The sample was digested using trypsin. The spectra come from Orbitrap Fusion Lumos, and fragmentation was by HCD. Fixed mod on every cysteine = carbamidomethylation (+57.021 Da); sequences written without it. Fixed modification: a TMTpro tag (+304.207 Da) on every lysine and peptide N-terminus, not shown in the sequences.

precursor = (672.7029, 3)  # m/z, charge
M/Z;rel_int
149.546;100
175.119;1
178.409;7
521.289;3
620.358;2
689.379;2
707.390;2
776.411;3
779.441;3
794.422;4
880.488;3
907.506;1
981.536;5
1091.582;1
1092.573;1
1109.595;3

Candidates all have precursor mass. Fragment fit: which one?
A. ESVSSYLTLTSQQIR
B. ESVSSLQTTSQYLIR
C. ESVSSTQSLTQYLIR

(B)

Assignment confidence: 99%
Peak identities: 175.119: y1 | 521.289: b2 | 620.358: b3 | 689.379: b4-18 | 707.390: b4 | 776.411: b5-18 | 779.441: y6 | 794.422: b5 | 880.488: y7 | 907.506: b6 | 981.536: y8 | 1091.582: y9-18 | 1092.573: y9-17 | 1109.595: y9